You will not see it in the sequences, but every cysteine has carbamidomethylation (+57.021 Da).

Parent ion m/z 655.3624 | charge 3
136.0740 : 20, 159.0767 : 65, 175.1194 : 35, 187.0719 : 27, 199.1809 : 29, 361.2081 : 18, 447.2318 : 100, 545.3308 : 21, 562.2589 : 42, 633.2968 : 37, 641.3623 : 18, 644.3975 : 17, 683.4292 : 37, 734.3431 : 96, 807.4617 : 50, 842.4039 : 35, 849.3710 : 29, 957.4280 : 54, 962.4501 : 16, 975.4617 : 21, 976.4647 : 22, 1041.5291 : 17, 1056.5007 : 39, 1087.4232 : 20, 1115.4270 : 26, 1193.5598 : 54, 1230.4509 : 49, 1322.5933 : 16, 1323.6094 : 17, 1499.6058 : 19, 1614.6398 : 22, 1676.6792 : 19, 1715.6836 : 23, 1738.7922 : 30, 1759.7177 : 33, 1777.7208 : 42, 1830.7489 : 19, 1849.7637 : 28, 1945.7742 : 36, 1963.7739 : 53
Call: KITGLASDGNTVYVAIVDK
Conf.: 0.60
Fragment matches:
ion	m/z
imm Y	136.0740
y3	361.2081
y5	545.3308
y6	644.3975
y7	807.4617
b11-NH3	1041.5291

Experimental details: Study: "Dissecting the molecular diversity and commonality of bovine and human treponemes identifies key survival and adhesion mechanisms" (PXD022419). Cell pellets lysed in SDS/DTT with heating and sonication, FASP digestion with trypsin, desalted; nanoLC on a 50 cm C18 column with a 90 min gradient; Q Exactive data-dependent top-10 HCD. The sample: organism: Treponema phagedenis; material: cell pellet. Enzymatic digestion was performed using trypsin. Measured on Q Exactive.